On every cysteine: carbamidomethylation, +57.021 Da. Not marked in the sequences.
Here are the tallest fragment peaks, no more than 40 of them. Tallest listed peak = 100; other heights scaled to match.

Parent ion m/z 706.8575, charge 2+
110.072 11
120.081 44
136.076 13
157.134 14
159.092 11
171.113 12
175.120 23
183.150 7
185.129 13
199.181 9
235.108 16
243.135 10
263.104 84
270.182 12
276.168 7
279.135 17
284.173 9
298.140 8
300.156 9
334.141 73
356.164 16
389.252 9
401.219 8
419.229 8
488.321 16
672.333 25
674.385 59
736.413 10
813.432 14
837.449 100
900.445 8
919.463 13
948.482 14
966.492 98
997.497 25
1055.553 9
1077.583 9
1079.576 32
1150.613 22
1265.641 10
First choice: FDALEYGEVITR, 0.99
Mass error: +1.5 ppm | Matched intensity: 74% | Bonds covered: 10 of 11 | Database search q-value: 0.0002 | Precursor neutral mass: 1411.700 Da | Stretches of unproven order: G7-E8
Labelled peaks:
| m/z | ion |
|---|---|
| 175.120 | y1 |
| 276.168 | y2 |
| 389.252 | y3 |
| 488.321 | y4 |
| 674.385 | y6 |
| 837.449 | y7 |
| 419.229 | y7^2 |
| 966.492 | y8 |
| 1079.576 | y9 |
| 1150.613 | y10 |
| 1265.641 | y11 |
| 263.104 | b2 |
| 334.141 | b3 |
| 948.482 | y8-H2O |
| 235.108 | a2 |
| 157.134 | internal AL-CO |
| 185.129 | internal AL |
| 243.135 | internal LE |
| 300.156 | internal DAL |
| 120.081 | imm F |
| 136.076 | imm Y |

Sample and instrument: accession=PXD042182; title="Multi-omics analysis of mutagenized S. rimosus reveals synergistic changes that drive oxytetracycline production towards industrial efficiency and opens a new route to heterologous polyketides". Species sampled: Streptomyces rimosus subsp. rimosus. The sample: material: cells. Proteins were digested with trypsin. The instrument in this experiment was Q Exactive HF. The software merged each recognised isotope cluster into one peak at charge 1.